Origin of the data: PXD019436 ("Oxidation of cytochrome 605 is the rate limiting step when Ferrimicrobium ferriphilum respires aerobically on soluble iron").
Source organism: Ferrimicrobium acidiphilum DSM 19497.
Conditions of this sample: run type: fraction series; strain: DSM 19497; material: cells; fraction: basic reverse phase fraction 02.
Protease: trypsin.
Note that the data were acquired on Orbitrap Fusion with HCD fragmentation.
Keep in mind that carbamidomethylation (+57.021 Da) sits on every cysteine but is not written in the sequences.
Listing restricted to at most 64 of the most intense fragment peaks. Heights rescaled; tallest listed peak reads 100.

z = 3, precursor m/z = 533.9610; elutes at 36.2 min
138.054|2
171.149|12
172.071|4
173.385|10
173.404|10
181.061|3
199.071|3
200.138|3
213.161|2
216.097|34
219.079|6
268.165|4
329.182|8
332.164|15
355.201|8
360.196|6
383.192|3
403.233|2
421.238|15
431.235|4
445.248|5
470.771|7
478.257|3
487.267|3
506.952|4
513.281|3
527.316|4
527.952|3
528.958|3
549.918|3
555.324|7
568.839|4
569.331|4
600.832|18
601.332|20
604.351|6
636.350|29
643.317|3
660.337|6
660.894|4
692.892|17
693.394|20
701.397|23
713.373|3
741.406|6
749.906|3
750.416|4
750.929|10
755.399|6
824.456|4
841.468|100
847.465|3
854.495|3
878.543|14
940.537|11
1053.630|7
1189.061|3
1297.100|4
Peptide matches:
1. TNLAM(ox)LVPTRPGWK	very high
PTMs: oxidation on M5
Molecular formula: C72H118N20O19S
Precursor mass error: +0.6 ppm
Matched intensity: 68%
Source protein: Phosphoenolpyruvate carboxykinase [GTP] (pckG, A0A0D8FW99)
Protein positions: 265-278
Species: Ferrimicrobium acidiphilum
Observed mass: 1598.861 Da
Fragment assignments:
138.054|2 [n/a]
171.149|12 [n/a]
172.071|4 [n/a]
173.385|10 [n/a]
173.404|10 [n/a]
181.061|3 [n/a]
199.071|3 [b2-NH3]
200.138|3 [n/a]
213.161|2 [internal LV]
216.097|34 [b2]
219.079|6 [internal AM(ox)]
268.165|4 [n/a]
329.182|8 [b3]
332.164|15 [internal LAM(ox)]
355.201|8 [n/a]
360.196|6 [internal M(ox)LV]
383.192|3 [b4-NH3]
403.233|2 [n/a]
421.238|15 [y7(2+)]
431.235|4 [internal AM(ox)LV]
445.248|5 [internal LAM(ox)L]
470.771|7 [y8(2+)]
478.257|3 [n/a]
487.267|3 [y4]
506.952|4 [n/a]
513.281|3 [n/a]
527.316|4 [y9(2+)]
527.952|3 [precursor-H2O(3+)]
528.958|3 [n/a]
549.918|3 [n/a]
555.324|7 [n/a]
568.839|4 [n/a]
569.331|4 [n/a]
600.832|18 [y10(2+)]
601.332|20 [y10(2+) M+1]
604.351|6 [y11-CH4SO(2+)]
636.350|29 [y11(2+)]
643.317|3 [b6-NH3]
660.337|6 [b6]
660.894|4 [y12-CH4SO(2+)]
692.892|17 [y12(2+)]
693.394|20 [y12(2+) M+1]
701.397|23 [n/a]
713.373|3 [n/a]
741.406|6 [n/a]
749.906|3 [y13(2+)]
750.416|4 [n/a]
750.929|10 [n/a]
755.399|6 [n/a]
824.456|4 [n/a]
841.468|100 [y7]
847.465|3 [n/a]
854.495|3 [n/a]
878.543|14 [n/a]
940.537|11 [y8]
1053.630|7 [y9]
1189.061|3 [n/a]
1297.100|4 [n/a]